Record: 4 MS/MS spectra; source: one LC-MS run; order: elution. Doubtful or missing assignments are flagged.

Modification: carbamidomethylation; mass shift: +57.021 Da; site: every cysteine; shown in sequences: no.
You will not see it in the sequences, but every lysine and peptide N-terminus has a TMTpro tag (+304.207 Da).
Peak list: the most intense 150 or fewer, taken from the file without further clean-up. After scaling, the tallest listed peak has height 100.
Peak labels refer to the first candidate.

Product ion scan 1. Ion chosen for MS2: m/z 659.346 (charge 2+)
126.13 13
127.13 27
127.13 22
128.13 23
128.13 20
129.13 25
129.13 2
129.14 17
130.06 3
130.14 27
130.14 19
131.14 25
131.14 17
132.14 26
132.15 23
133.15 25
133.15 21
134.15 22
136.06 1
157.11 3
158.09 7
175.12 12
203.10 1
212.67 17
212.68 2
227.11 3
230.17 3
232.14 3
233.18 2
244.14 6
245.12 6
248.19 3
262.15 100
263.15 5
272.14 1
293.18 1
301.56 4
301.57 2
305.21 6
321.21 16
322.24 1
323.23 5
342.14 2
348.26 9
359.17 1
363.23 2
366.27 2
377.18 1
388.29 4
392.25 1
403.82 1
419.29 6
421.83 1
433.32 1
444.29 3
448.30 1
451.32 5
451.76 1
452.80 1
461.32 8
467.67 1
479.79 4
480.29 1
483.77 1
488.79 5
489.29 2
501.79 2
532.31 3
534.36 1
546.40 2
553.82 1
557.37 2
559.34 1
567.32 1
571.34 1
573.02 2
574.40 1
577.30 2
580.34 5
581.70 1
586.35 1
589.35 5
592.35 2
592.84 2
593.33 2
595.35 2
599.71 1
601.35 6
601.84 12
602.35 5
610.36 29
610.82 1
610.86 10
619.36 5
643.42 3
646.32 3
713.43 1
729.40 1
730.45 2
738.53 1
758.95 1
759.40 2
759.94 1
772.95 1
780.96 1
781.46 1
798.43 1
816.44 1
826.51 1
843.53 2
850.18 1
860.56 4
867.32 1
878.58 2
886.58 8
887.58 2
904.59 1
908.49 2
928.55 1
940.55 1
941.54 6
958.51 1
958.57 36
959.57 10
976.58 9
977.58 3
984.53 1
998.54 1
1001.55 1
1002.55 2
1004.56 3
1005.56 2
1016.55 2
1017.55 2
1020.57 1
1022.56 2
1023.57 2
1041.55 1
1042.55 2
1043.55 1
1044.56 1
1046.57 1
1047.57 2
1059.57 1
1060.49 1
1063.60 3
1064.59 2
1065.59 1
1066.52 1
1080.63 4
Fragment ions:
- reporter ion, 126.13
- reporter ion, 127.13
- reporter ion, 127.13
- reporter ion, 128.13
- reporter ion, 128.13
- reporter ion, 129.13
- reporter ion, 129.13
- reporter ion, 129.14
- reporter ion, 130.14
- reporter ion, 130.14
- reporter ion, 131.14
- reporter ion, 131.14
- reporter ion, 132.14
- reporter ion, 132.15
- reporter ion, 133.15
- reporter ion, 133.15
- reporter ion, 134.15
- y1-H2O, 157.11
- y1-NH3, 158.09
- y1, 175.12
- y2-H2O, 244.14
- y2-NH3, 245.12
- y2, 262.15
- y2 13C, 263.15
- tag ion, 305.21
- y3-H2O, 359.17
- y3, 377.18
- a1, 433.32
- b1, 461.32
- b6-H3PO4++, 479.79
- b6-H3PO4++ 13C, 480.29
- a2, 546.40
- b2-NH3, 557.37
- b2, 574.40
- y5, 577.30
- parent-H3PO4++, 610.36
- parent-H3PO4++ 13C, 610.86
- b3-H3PO4, 643.42
- y6-H3PO4, 646.32
- b4-H3PO4, 730.45
- y7-H3PO4, 759.40
- b5-H3PO4, 843.53
- b6-H3PO4, 958.57
- b6-H3PO4 13C, 959.57
Possible peptides:
  RIS[Phospho]SLDSR, probability 95%
Calculated mass: 1316.6774 Da; Source protein: Synaptotagmin-17 (Syt17, Q920M7)

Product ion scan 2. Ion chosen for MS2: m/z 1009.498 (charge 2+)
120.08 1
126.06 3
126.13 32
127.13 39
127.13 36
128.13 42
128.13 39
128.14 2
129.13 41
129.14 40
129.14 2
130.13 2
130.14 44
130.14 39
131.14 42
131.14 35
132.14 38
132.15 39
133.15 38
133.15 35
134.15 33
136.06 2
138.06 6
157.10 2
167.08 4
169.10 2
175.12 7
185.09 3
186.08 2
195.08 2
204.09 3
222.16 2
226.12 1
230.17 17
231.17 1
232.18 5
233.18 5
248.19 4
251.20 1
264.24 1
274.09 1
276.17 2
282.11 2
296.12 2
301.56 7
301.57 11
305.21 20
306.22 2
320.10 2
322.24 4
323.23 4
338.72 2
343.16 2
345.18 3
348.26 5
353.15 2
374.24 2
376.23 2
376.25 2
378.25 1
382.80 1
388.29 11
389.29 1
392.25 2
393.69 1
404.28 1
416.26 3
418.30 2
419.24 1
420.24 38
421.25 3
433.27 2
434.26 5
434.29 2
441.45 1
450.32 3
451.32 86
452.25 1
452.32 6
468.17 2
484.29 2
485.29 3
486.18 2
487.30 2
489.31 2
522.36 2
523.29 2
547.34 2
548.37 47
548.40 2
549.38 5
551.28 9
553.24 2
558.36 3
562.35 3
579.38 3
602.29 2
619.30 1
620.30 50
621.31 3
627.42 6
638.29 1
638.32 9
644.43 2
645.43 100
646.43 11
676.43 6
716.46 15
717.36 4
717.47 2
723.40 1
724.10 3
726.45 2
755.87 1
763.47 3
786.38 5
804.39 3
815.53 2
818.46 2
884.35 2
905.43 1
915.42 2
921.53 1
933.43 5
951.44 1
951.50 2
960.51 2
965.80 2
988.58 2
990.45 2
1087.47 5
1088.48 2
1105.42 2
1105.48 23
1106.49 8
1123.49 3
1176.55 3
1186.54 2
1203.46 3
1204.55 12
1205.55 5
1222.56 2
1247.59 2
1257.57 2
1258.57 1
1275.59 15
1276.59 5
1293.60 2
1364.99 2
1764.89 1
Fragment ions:
- reporter ion, 126.13
- reporter ion, 127.13
- reporter ion, 127.13
- reporter ion, 128.13
- reporter ion, 128.13
- reporter ion, 128.14
- reporter ion, 129.13
- reporter ion, 129.14
- reporter ion, 129.14
- reporter ion, 130.13
- reporter ion, 130.14
- reporter ion, 130.14
- reporter ion, 131.14
- reporter ion, 131.14
- reporter ion, 132.14
- reporter ion, 132.15
- reporter ion, 133.15
- reporter ion, 133.15
- reporter ion, 134.15
- int. PS-CO, 157.10
- int. PS-H2O, 167.08
- int. AP, 169.10
- int. PS, 185.09
- tag ion, 305.21
- tag ion 13C, 306.22
- int. GDVA, 343.16
- a1, 392.25
- b1, 420.24
- b1 13C, 421.25
- y1-NH3, 434.29
- y1, 451.32
- y1 13C, 452.32
- y7-H2O++, 485.29
- int. PSEGD, 486.18
- a2, 523.29
- y2, 548.37
- y2 13C, 549.38
- b2, 551.28
- b3-H3PO4, 620.30
- b3-H3PO4 13C, 621.31
- y3-H2O, 627.42
- y3, 645.43
- y3 13C, 646.43
- y4, 716.46
- b4-H3PO4, 717.36
- y4 13C, 717.47
- b5-H3PO4, 804.39
- y5, 815.53
- b5-H2O, 884.35
- b6-H3PO4, 933.43
- parent-H3PO4++, 960.51
- b7-H3PO4, 990.45
- b8-H3PO4, 1105.48
- b8-H3PO4 13C, 1106.49
- b8, 1203.46
- b9-H3PO4, 1204.55
- b9-H3PO4 13C, 1205.55
- b10-H3PO4, 1275.59
- b10-H3PO4 13C, 1276.59
Possible peptides:
  DMS[Phospho]PSEGDVAPPK, probability 75%
  DMSPS[Phospho]EGDVAPPK, probability 25%
Source protein: Capping protein inhibiting regulator of actin like (Cracdl, E9Q3M9)

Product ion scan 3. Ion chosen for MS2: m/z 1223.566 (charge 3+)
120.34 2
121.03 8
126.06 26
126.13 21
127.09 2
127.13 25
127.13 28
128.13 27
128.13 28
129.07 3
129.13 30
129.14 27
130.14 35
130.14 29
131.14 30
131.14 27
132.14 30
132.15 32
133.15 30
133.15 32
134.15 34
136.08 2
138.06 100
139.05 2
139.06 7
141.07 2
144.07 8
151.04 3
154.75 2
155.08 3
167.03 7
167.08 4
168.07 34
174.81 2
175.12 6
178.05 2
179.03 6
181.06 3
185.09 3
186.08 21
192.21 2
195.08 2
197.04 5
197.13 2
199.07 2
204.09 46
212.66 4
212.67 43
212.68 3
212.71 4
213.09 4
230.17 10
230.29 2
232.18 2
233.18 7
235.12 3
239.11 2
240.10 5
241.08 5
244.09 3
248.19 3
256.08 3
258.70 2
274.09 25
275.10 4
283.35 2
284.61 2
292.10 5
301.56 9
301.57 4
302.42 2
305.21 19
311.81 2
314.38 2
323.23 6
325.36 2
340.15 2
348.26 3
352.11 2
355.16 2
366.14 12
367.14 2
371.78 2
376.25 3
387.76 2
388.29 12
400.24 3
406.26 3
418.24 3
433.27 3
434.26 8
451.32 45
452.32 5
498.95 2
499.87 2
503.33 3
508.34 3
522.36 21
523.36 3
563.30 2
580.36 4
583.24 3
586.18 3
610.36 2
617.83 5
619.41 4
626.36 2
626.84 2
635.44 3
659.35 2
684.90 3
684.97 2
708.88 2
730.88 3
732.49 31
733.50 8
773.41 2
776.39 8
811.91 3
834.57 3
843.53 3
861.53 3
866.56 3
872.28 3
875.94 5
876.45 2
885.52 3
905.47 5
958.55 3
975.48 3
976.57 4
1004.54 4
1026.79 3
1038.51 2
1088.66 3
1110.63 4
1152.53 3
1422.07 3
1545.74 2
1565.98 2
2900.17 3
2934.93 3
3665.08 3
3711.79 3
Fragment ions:
- reporter ion, 126.13
- reporter ion, 127.13
- reporter ion, 127.13
- reporter ion, 128.13
- reporter ion, 128.13
- reporter ion, 129.13
- reporter ion, 129.14
- reporter ion, 130.14
- reporter ion, 130.14
- reporter ion, 131.14
- reporter ion, 131.14
- reporter ion, 132.14
- reporter ion, 132.15
- reporter ion, 133.15
- reporter ion, 133.15
- reporter ion, 134.15
- tag ion, 305.21
- a1, 406.26
- b1, 434.26
- y1, 451.32
- y1 13C, 452.32
- y2, 522.36
- y2 13C, 523.36
- b6-H3PO4++, 626.84
- y3, 635.44
- y4, 732.49
- y4 13C, 733.50
- y5-H2O, 843.53
- y5, 861.53
- b2, 866.56
- y6-NH3, 958.55
- y7, 1088.66
Possible peptides:
  EKSS[Phospho]DDT[Phospho]TDAQM[Oxidation]DEQDLNEPLAK, probability 25%
  EKSS[Phospho]DDTT[Phospho]DAQM[Oxidation]DEQDLNEPLAK, probability 20%
  EKS[Phospho]SDDT[Phospho]TDAQM[Oxidation]DEQDLNEPLAK, probability 20%
  EKS[Phospho]SDDTT[Phospho]DAQM[Oxidation]DEQDLNEPLAK, probability 20%
  none of these, probability 15%
Source protein: Sarcolemmal membrane-associated protein (Slmap, Q3URD3)

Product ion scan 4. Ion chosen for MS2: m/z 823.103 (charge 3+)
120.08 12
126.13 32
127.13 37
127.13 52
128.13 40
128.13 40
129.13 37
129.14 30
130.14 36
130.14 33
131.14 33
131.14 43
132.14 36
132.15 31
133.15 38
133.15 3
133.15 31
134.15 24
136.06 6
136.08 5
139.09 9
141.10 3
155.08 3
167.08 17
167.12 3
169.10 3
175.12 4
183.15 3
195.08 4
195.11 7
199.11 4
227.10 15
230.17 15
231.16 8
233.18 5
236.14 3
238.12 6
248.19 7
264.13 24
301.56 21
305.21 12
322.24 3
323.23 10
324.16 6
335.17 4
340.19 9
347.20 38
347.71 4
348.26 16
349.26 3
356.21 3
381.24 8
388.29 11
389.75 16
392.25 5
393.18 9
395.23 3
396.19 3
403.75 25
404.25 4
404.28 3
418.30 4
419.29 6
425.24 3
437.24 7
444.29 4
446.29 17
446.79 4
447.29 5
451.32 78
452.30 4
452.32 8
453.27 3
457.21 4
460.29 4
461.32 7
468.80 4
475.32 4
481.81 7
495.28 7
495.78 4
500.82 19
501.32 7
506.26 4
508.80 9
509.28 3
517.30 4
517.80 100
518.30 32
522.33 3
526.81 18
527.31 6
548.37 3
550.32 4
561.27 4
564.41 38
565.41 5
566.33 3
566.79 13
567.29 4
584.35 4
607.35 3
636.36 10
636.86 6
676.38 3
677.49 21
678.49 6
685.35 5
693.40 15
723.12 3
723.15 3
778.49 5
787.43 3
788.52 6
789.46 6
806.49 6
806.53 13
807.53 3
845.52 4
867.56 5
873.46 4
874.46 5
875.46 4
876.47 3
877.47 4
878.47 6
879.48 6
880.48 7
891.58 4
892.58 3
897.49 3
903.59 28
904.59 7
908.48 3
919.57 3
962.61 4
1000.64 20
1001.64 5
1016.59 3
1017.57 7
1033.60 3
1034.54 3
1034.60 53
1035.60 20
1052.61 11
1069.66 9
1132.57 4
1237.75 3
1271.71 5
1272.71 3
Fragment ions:
- reporter ion, 126.13
- reporter ion, 127.13
- reporter ion, 127.13
- reporter ion, 128.13
- reporter ion, 128.13
- reporter ion, 129.13
- reporter ion, 129.14
- reporter ion, 130.14
- reporter ion, 130.14
- reporter ion, 131.14
- reporter ion, 131.14
- reporter ion, 132.14
- reporter ion, 132.15
- reporter ion, 133.15
- reporter ion, 133.15
- reporter ion, 133.15
- reporter ion, 134.15
- Imm-Y, 136.08
- int. PA-CO, 141.10
- int. PP-CO, 167.12
- int. PA, 169.10
- int. PP, 195.11
- int. PE-CO, 199.11
- int. PE, 227.10
- b1++, 231.16
- tag ion, 305.21
- int. PPE, 324.16
- int. PEL, 340.19
- b3-H3PO4++, 347.20
- b3-H3PO4++ 13C, 347.71
- b3++, 396.19
- b4-H3PO4++, 403.75
- b4-H3PO4++ 13C, 404.25
- int. PPEL, 437.24
- y1, 451.32
- y5++, 452.30
- y1 13C, 452.32
- int. PELL, 453.27
- b5-H3PO4++, 460.29
- b1, 461.32
- y6++, 500.82
- y6++ 13C, 501.32
- b5++, 509.28
- b6-H3PO4++, 517.80
- b6-H3PO4++ 13C, 518.30
- int. PPELL, 550.32
- y2, 564.41
- y2 13C, 565.41
- b7-H3PO4++, 566.33
- b6++, 566.79
- b6++ 13C, 567.29
- b2-NH3, 607.35
- y3, 677.49
- y3 13C, 678.49
- b9-H3PO4++, 685.35
- b3-H3PO4, 693.40
- y4-H2O, 788.52
- b4-H3PO4, 806.49
- y4, 806.53
- y4 13C, 807.53
- y5, 903.59
- y5 13C, 904.59
- b5-H3PO4, 919.57
- y6, 1000.64
- y6 13C, 1001.64
- b6-H3PO4, 1034.60
- b6-H3PO4 13C, 1035.60
- y7-H3PO4, 1069.66
- b6, 1132.57
- y9-H3PO4, 1237.75
Possible peptides:
  RYS[Phospho]LIDPAS[Phospho]PPELLK, probability 99%
Calculated mass: 2466.2822 Da

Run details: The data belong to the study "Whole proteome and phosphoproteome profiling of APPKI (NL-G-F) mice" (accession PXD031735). Taxonomy: Mus musculus. Recorded for this sample: material: brain. For digestion, trypsin was used. Recorded with HCD fragmentation (instrument: Q Exactive HF).